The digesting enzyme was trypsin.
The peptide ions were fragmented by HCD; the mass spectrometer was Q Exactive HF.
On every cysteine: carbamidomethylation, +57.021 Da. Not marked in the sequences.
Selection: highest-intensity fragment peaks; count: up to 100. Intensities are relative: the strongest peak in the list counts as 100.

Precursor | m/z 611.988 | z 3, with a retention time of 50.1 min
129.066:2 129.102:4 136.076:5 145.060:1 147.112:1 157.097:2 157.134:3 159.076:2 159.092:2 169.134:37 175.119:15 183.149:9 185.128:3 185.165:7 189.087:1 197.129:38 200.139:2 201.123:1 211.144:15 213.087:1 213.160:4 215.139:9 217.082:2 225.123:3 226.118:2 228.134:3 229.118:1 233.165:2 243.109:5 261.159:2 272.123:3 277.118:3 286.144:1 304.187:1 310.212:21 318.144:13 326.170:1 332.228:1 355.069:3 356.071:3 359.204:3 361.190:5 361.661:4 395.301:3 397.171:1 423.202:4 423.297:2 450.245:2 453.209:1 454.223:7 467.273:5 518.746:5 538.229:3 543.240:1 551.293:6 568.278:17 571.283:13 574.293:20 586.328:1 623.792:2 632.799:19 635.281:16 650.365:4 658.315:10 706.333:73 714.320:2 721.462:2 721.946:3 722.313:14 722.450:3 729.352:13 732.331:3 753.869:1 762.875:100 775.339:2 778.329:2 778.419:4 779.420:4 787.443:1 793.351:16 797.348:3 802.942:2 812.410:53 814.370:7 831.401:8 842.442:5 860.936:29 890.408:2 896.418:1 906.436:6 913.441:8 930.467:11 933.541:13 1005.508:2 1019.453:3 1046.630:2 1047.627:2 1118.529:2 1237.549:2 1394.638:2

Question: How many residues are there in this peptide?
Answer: It contains 16 residues.

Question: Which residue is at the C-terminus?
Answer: Arginine, R.

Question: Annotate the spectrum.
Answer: 175.119 y1; 361.190 y6²⁺; 454.223 y8²⁺; 518.746 y9²⁺; 568.278 y10²⁺; 632.799 y11²⁺; 706.333 y12²⁺; 762.875 y13²⁺; 812.410 y14²⁺; 860.936 y15²⁺; 574.293 y15³⁺; 211.144 b2; 310.212 b3; 423.297 b4; 890.408 y8-NH3; 1019.453 y9-NH3; 1118.529 y10-NH3; 623.792 y11-H2O²⁺; 1394.638 y12-NH3; 753.869 y13-H2O²⁺; 183.149 a2; 395.301 a4; 169.134 internal PV-CO; 185.165 internal VI-CO; 197.129 internal PV; 201.123 internal EV-CO; 213.160 internal VI; 229.118 internal EV; 233.165 internal IF-CO; 261.159 internal IF; 277.118 internal FE; 586.328 internal PVIFE

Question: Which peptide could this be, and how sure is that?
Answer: IPVIFEVEGEAGFRDR (99%)
Likely co-fragmented peptide: AGNLNFDVVIASPDTM[+15.9949]R, charge 3, m/z 612.64; its peaks: 129.066 b2; 243.109 b3; 423.202 y3; 538.229 y4; 635.281 y5; 722.313 y6; 732.331 b7; 793.351 y7; 831.401 b8; 906.436 y8; 930.467 b9; 1005.508 y9